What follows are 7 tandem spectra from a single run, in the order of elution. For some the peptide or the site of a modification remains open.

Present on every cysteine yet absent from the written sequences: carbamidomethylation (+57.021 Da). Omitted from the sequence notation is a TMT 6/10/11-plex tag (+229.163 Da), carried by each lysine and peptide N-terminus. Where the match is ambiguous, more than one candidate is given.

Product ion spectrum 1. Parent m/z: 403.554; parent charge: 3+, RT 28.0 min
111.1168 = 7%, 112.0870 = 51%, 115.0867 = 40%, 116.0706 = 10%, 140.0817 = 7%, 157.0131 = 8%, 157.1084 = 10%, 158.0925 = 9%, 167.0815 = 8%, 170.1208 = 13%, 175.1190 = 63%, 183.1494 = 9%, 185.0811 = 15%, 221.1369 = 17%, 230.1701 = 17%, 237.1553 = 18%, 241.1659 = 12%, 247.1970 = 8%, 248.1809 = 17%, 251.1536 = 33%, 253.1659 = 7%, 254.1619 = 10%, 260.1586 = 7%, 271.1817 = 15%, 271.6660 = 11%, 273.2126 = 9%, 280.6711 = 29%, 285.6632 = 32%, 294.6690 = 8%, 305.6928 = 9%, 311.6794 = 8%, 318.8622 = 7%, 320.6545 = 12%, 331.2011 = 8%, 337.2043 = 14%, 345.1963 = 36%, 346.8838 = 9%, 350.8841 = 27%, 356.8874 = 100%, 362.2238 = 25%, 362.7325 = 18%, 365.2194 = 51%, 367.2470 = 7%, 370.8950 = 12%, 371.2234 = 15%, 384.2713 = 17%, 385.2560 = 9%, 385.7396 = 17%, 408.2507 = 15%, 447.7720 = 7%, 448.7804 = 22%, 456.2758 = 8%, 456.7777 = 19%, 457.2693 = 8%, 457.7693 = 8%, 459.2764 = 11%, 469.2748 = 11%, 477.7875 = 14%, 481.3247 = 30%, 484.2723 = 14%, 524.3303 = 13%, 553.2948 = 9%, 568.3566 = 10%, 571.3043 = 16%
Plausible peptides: {"DRS[Phospho]PLRR": 0.98}
Modified residues: phosphorylation on S3
Precursor neutral mass: 1207.640 Da
Interpreted peaks:
  112.0870 R-17 immonium
  157.1084 y1-18
  158.0925 y1-17
  175.1190 y1
  230.1701 tag ion
  251.1536 b2^2
  271.1817 y4^2
  285.6632 b3-98^2
  305.6928 y5-98^2
  345.1963 b1
  367.2470 internal PLR
  370.8950 precursor-98^3
  484.2723 b2-17
  524.3303 y4-17

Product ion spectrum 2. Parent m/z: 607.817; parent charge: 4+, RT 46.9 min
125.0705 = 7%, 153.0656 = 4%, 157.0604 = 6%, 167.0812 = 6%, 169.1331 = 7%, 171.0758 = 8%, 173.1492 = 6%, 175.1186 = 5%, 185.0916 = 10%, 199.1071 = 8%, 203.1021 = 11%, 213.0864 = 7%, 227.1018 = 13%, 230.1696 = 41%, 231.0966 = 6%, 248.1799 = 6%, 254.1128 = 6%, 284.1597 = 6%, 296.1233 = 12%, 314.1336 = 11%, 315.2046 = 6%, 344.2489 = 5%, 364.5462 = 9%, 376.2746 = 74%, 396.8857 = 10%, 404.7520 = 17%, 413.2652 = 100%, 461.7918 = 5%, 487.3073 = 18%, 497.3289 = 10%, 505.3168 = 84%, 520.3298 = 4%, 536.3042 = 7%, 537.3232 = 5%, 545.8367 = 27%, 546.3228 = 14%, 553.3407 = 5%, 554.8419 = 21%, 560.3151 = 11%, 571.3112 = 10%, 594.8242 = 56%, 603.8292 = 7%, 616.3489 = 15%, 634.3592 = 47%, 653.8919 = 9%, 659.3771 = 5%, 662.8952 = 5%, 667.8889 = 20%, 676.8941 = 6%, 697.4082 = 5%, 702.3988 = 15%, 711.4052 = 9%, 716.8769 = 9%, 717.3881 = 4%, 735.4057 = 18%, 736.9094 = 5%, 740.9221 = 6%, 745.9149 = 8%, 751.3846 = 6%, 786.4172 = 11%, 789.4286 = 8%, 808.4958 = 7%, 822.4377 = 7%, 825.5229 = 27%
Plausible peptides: {"RSRLT[Phospho]PVSPESSSTEEK": 0.95}
Modified residues: phosphorylation on T5
Precursor neutral mass: 2427.239 Da
Interpreted peaks:
  167.0812 internal SP-18
  185.0916 internal SP
  199.1071 internal PE-28
  203.1021 internal TE-28
  213.0864 internal TE-18
  227.1018 internal PE
  230.1696 tag ion
  231.0966 internal TE
  284.1597 internal PVS
  296.1233 internal SPE-18
  314.1336 internal SPE
  315.2046 b3^2
  376.2746 y1
  413.2652 b5-98^2
  461.7918 b6-98^2
  487.3073 y2-18
  505.3168 y2
  554.8419 b8-98^2
  560.3151 b7^2
  594.8242 b8-18^2
  603.8292 b8^2
  616.3489 y3-18
  634.3592 y3
  667.8889 b10-98^2
  711.4052 b11-98^2
  716.8769 b10^2
  735.4057 y4
  751.3846 b11-18^2
  822.4377 y5
  825.5229 b5-98

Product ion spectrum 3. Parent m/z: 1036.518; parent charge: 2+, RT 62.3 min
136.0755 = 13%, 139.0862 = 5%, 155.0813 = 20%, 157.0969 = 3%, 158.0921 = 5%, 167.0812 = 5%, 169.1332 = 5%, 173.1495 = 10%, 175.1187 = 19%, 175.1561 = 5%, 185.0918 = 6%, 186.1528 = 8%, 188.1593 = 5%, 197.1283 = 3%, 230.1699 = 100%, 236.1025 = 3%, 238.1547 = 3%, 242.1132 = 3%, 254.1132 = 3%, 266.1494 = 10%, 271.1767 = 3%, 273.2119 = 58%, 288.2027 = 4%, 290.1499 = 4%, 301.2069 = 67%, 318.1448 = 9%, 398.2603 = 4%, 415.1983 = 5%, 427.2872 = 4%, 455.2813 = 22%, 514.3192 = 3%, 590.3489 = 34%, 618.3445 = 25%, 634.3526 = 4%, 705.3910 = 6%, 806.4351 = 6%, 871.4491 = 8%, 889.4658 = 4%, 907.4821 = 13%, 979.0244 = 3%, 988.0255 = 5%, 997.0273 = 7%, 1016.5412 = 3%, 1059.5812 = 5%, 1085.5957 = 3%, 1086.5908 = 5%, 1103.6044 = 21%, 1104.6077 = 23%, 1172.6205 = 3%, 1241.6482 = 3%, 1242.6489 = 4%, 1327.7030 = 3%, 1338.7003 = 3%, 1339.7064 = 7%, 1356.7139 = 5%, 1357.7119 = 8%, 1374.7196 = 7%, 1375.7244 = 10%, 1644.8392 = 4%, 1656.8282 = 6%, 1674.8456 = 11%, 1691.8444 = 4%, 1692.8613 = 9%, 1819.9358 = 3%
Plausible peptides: {"APGYPSS[Phospho]PVTTASGTTLR": 0.90, "APGYPS[Phospho]SPVTTASGTTLR": 0.05}
The doubt is over which residue is modified.
Modified residues: phosphorylation on S7
Precursor neutral mass: 2071.021 Da
Interpreted peaks (first sequence):
  136.0755 Y immonium
  155.0813 internal PG
  157.0969 internal PS-28
  158.0921 y1-17
  167.0812 internal PS-18
  169.1332 internal PV-28
  175.1187 y1
  185.0918 internal PS
  197.1283 internal PV
  230.1699 tag ion
  271.1767 y2-17
  273.2119 a1
  288.2027 y2
  301.2069 b1
  318.1448 internal PGY
  398.2603 b2
  415.1983 internal PGYP
  427.2872 a3
  455.2813 b3
  590.3489 a4
  618.3445 b4
  634.3526 y6
  705.3910 y7
  806.4351 y8
  871.4491 b7-98
  889.4658 y9-18
  907.4821 y9
  1085.5957 y11-18
  1103.6044 y11
  1104.6077 y11 M+1
  1172.6205 y12-98
  1356.7139 y14-98

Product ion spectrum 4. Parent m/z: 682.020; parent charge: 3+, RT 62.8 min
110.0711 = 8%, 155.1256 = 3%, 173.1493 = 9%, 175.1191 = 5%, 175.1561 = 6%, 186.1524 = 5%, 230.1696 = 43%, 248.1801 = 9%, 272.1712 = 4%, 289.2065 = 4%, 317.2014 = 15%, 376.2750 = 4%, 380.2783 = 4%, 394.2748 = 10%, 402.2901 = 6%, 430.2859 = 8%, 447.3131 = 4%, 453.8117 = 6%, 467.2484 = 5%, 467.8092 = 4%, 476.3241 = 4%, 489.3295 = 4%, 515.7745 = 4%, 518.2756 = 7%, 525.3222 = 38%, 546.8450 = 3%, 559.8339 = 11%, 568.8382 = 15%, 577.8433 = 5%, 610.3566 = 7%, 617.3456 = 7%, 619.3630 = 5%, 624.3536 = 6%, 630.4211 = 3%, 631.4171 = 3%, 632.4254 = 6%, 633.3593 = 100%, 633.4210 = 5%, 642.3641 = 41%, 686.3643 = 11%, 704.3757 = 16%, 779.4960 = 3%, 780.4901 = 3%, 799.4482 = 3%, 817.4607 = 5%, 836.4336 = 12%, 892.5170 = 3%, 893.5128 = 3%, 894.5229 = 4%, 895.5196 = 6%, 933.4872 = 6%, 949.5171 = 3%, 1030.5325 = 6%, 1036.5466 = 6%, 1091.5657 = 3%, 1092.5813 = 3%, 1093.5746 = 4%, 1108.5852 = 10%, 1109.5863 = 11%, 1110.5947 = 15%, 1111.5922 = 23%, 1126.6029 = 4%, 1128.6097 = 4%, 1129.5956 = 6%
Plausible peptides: {"SNSVSLVPPGSS[Phospho]HTLPR": 0.40, "SNSVSLVPPGSSHT[Phospho]LPR": 0.30, "SNSVSLVPPGS[Phospho]SHTLPR": 0.25}
The doubt is over which residue is modified.
Precursor neutral mass: 2043.038 Da
Interpreted peaks (first sequence):
  110.0711 H immonium
  175.1191 y1
  230.1696 tag ion
  272.1712 y2
  289.2065 a1
  317.2014 b1
  467.2484 y9-98^2
  515.7745 y10-98^2
  518.2756 b3
  617.3456 b4
  686.3643 b5-18
  704.3757 b5
  799.4482 b6-18
  817.4607 b6
  836.4336 y8-98
  933.4872 y9-98
  1030.5325 y10-98

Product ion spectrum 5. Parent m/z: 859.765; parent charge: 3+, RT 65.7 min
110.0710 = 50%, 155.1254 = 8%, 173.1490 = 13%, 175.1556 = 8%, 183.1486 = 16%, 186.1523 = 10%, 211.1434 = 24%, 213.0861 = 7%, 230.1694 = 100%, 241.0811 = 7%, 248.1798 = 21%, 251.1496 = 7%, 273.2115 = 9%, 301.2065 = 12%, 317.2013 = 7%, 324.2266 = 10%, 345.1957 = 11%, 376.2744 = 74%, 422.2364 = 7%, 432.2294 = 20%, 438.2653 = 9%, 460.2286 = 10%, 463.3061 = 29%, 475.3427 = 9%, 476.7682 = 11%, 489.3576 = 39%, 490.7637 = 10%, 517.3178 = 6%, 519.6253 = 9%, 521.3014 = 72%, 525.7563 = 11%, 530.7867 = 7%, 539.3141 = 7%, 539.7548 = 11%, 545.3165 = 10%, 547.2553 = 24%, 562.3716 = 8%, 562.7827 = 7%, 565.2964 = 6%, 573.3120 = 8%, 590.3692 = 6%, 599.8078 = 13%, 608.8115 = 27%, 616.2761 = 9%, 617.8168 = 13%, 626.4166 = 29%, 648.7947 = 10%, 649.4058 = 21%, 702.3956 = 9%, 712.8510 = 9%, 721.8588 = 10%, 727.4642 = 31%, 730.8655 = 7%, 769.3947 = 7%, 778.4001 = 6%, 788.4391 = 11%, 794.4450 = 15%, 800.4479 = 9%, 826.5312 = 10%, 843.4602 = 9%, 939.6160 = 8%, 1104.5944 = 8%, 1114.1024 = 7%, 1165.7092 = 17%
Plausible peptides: {"SDDS[Phospho]KSSS[Phospho]PELVTHLK": 0.50, "SDDSKS[Phospho]SS[Phospho]PELVTHLK": 0.25, "SDDS[Phospho]KSS[Phospho]SPELVTHLK": 0.15, "SDDSKS[Phospho]S[Phospho]SPELVTHLK": 0.05}
The doubt is over which residue is modified.
Precursor neutral mass: 2576.273 Da
Interpreted peaks (first sequence):
  110.0710 H immonium
  230.1694 tag ion
  317.2013 b1
  376.2744 y1
  432.2294 b2
  489.3576 y2
  530.7867 b6-98^2
  547.2553 b3
  616.2761 b4-98
  626.4166 y3
  727.4642 y4
  826.5312 y5
  939.6160 y6
  1165.7092 y8

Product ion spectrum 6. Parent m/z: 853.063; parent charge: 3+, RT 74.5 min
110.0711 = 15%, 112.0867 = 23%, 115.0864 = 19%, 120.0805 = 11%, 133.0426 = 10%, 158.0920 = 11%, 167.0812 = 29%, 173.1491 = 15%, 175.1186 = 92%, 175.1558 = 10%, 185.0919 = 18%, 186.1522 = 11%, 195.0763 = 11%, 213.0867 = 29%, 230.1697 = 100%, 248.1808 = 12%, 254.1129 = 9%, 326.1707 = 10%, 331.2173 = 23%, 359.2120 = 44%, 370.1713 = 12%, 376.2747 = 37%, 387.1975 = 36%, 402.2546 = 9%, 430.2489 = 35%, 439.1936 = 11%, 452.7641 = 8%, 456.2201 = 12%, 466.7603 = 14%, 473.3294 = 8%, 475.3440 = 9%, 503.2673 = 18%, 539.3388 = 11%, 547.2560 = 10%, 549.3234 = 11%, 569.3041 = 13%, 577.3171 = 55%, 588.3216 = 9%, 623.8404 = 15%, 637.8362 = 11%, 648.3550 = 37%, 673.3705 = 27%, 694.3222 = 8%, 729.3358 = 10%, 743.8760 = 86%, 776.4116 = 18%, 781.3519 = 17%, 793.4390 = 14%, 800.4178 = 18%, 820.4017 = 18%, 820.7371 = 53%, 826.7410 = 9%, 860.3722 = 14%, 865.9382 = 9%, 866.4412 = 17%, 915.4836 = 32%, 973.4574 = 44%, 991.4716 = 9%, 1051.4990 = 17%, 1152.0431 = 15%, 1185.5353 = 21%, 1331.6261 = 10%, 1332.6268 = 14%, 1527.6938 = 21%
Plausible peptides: {"EAFAQRPSSAPDLMCLS[Phospho]PDR": 0.99}
Modified residues: phosphorylation on S17
Precursor neutral mass: 2556.167 Da
Interpreted peaks:
  112.0867 R-17 immonium
  120.0805 F immonium
  133.0426 C(cam) immonium
  158.0920 y1-17
  167.0812 internal PS-18
  175.1186 y1
  185.0919 internal PS
  213.0867 internal PD
  230.1697 tag ion
  326.1707 internal PDL
  331.2173 a1
  359.2120 b1
  370.1713 y3-17
  387.1975 y3
  402.2546 a2
  430.2489 b2
  456.2201 y4-98
  466.7603 b6^2
  503.2673 internal FAQR
  549.3234 a3
  569.3041 y5-98
  577.3171 b3
  637.8362 b10^2
  648.3550 b4
  729.3358 y6-98
  743.8760 b12^2
  776.4116 b5
  800.4178 b13^2
  820.4017 precursor-98^3
  860.3722 y7-98
  865.9382 b14^2
  866.4412 b14^2 M+1
  915.4836 b6-17
  973.4574 y8-98
  1185.5353 y10-98
  1527.6938 y14-98

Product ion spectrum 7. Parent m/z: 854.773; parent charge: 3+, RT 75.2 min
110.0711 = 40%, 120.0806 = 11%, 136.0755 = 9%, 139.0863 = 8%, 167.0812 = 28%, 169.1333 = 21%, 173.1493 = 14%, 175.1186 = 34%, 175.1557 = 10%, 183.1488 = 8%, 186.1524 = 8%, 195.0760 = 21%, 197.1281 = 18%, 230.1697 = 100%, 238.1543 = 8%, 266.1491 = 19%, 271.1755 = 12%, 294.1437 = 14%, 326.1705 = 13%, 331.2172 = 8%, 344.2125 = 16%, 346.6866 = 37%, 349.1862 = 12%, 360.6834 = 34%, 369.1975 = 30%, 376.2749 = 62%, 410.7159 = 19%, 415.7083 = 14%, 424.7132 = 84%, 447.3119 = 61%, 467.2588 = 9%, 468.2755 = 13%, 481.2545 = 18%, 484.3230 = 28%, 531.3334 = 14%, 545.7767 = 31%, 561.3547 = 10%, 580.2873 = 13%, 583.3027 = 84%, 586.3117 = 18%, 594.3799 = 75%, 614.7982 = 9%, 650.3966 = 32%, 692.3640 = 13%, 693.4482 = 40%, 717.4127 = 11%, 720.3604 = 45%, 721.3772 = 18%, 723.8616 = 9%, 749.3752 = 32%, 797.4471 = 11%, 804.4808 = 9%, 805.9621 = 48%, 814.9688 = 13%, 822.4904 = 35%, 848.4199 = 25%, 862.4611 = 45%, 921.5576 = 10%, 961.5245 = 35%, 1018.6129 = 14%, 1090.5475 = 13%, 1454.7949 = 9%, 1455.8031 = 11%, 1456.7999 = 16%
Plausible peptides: {"THDHQLES[Phospho]SLSPVEVFAK": 0.85, "THDHQLESSLS[Phospho]PVEVFAK": 0.10}
The doubt is over which residue is modified.
Modified residues: phosphorylation on S8
Precursor neutral mass: 2561.297 Da
Interpreted peaks (first sequence):
  110.0711 H immonium
  120.0806 F immonium
  169.1333 internal PV-28
  197.1281 internal PV
  230.1697 tag ion
  326.1705 internal PVE
  331.2172 b1
  360.6834 b4^2
  376.2749 y1
  415.7083 b5-18^2
  424.7132 b5^2
  447.3119 y2
  468.2755 b2
  481.2545 b6^2
  545.7767 b7^2
  580.2873 b8-98^2
  583.3027 b3
  594.3799 y3
  692.3640 a4
  693.4482 y4
  720.3604 b4
  723.8616 b11-98^2
  804.4808 y5-18
  822.4904 y5
  848.4199 b5
  921.5576 y6
  1018.6129 y7
  1090.5475 b7

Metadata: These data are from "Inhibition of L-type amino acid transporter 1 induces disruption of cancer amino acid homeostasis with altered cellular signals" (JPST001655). The sample originates from Homo sapiens. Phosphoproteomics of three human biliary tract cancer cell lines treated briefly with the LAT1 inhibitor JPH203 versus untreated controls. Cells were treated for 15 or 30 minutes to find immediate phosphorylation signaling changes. Tryptic phosphopeptides enriched by Fe(III)-IMAC, TMT 10-plex labeled, mixed, high pH C18 fractionated; nano LC-MS/MS on Q Exactive, MS2-based TMT quantitation. Recorded for this sample: material: biliary tract cancer cells; strain: KKU-100; time: 15 min; extract: Fe(III)-IMAC phosphopeptide enrichment. The enzyme used for digestion was trypsin. The instrument was Q Exactive.